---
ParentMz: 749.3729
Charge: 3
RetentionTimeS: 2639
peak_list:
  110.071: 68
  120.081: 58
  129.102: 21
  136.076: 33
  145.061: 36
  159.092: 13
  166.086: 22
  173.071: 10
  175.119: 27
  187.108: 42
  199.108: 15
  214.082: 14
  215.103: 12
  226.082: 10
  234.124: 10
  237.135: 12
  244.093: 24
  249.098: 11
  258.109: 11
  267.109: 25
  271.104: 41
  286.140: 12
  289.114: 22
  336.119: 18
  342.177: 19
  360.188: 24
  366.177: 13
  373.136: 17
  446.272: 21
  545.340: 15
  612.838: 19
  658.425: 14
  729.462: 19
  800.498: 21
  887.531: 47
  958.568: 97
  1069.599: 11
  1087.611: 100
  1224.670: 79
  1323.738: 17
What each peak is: 175.119 y1, 446.272 y4, 545.340 y5, 658.425 y6, 729.462 y7, 800.498 y8, 887.531 y9, 958.568 y10, 1087.611 y11, 1224.670 y12, 612.838 y12++, 1323.738 y13, 145.061 b2, 289.114 b4, 1069.599 y11-H2O, 214.082 b3-H2O, 271.104 b4-H2O, 237.135 int(VH), 244.093 int(DGA), 249.098 int(HE-H2O), 258.109 int(GAE), 267.109 int(HE), 336.119 int(YDG), 366.177 int(EVH), 373.136 int(DGAE), 110.071 H immonium, 136.076 Y immonium
Best candidate: SGSGVYDGAEVHEASAALVGLTR
Chance of being right: 0.99
Close rivals: none
Modifications: none
Formula: C95H152N28O35
Calculated mass: 2245.0975 Da
Explained intensity: 76%
Bonds covered: 13 of 22
Protein: Uncharacterized protein (O3P69_000074, A0AAW0UU91)
Protein positions: 33-55
Organism: Scylla paramamosain
Stretches of unproven order: S1-G2, S3-G4, V5-E10, G20-T22

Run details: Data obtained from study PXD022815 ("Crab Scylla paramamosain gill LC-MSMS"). Sample origin: Scylla paramamosain. Gill proteins extracted with 8 M urea and sonication, cleaned up, separated by SDS-PAGE in five fractions, in-gel trypsin digestion, fractions pooled; C18 nanoLC with 194 min gradient on Orbitrap Fusion Lumos, DDA HCD; MaxQuant LFQ. Cleavage enzyme: trypsin. Fragmentation by HCD; spectra measured on Orbitrap Fusion Lumos.